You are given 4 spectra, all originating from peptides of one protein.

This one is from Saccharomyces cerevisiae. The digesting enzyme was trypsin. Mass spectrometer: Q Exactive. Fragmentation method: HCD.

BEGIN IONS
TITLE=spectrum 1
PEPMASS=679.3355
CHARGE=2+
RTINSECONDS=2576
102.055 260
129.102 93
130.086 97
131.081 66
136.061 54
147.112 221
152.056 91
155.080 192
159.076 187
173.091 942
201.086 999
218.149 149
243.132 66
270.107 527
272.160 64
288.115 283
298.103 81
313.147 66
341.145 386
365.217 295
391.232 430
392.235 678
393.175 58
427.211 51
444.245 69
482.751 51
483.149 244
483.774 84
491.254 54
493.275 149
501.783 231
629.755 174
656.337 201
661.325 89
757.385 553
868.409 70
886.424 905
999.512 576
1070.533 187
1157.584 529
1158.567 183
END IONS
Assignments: 147.112: y1 +K | 218.149: y2 +A | 365.217: y3 +F | 493.275: y4 +Q | 656.337: y5 +Y | 757.385: y6 +T | 886.424: y7 +E | 999.512: y8 +L | 1157.584: y10 +SA | 201.086: b2 +AE | 288.115: b3 +S | 129.102: y1-H2O | 130.086: y1-NH3 | 868.409: y7-H2O | 491.254: y8-H2O 2+ | 270.107: b3-H2O | 341.145: b4-H2O | 173.091: a2 | 131.081: internal SA-CO | 159.076: internal SA | 243.132: internal LE | 272.160: internal SAL | 393.175: internal TYQ | 102.055: Imm-E
Best candidate: AESALETYQFAK
Assignment confidence: 0.99

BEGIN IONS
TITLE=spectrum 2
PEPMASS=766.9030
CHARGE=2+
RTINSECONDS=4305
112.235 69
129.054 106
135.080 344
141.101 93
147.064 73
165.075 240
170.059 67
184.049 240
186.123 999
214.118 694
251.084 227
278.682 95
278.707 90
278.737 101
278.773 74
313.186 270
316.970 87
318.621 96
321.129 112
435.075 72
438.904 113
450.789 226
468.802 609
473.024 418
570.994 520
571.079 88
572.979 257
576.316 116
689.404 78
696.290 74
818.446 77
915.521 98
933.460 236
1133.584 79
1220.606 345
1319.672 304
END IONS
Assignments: 576.316: y5 | 689.404: y6 +I | 818.446: y7 +E | 933.460: y8 +D | 1133.584: y10 +SI | 1220.606: y11 +S | 1319.672: y12 +V | 214.118: b2 +NV | 313.186: b3 +V | 186.123: a2
Best candidate: NVVSSIDEIMQGIK
Assignment confidence: 0.99

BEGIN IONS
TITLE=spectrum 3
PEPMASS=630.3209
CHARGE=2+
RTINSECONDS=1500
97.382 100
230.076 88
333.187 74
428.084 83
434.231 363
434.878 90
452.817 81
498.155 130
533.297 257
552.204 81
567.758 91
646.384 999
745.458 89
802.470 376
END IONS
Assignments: 333.187: y3 +GTR | 434.231: y4 +T | 533.297: y5 +V | 646.384: y6 +L | 745.458: y7 +V | 802.470: y8 +G | 230.076: b3 +GGD | 498.155: b6-NH3
Best candidate: GGDNNGVLVTGTR
Assignment confidence: 0.99

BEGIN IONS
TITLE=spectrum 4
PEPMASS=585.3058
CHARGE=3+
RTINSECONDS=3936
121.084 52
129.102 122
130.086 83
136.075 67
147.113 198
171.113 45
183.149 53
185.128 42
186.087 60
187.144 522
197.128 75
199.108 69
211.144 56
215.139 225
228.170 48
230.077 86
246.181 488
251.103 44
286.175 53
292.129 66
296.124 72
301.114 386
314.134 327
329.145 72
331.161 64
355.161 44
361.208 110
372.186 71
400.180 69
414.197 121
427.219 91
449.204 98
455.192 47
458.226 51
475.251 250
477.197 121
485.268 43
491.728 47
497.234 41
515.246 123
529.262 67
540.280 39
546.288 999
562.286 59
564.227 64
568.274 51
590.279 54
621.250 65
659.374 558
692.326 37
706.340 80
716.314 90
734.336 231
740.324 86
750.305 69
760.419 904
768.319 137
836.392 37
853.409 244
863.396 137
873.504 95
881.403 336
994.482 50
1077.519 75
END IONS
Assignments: 147.113: y1 +K | 246.181: y2 +V | 361.208: y3 +D | 475.251: y4 +N | 546.288: y5 +A | 659.374: y6 +L | 760.419: y7 +T | 873.504: y8 +I | 211.144: b2 +LP | 427.219: b4 +TD | 590.279: b5 +Y | 734.336: b7 +SG | 881.403: b8 +F | 994.482: b9 +I | 129.102: y1-H2O | 130.086: y1-NH3 | 228.170: y2-H2O | 458.226: y4-NH3 | 529.262: y5-NH3 | 863.396: b8-H2O | 1077.519: b10-H2O | 183.149: a2 | 562.286: a5 | 706.340: a7 | 853.409: a8 | 171.113: internal PT-CO | 185.128: internal LA | 186.087: internal AN | 187.144: internal IT-CO | 197.128: internal IT-H2O | 199.108: internal PT | 215.139: internal IT | 230.077: internal ND | 251.103: internal YS | 286.175: internal TLA | 292.129: internal SGF | 296.124: internal PTD-H2O | 301.114: internal AND | 314.134: internal PTD | 329.145: internal NDV | 400.180: internal ANDV | 414.197: internal LAND | 455.192: internal YSGF | 477.197: internal PTDY | 564.227: internal PTDYS | 621.250: internal PTDYSG | 136.075: Imm-Y
Best candidate: LPTDYSGFITLANDVK
Assignment confidence: 0.99

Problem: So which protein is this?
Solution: N-alpha-acetyltransferase 35, NatC auxiliary subunit (MAK10, Q02197).

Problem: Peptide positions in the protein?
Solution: LPTDYSGFITLANDVK (291-306), AESALETYQFAK (314-325), NVVSSIDEIMQGIK (637-650), GGDNNGVLVTGTR (651-663).

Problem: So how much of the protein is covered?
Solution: Coverage by residue: 55 of 733 (8%).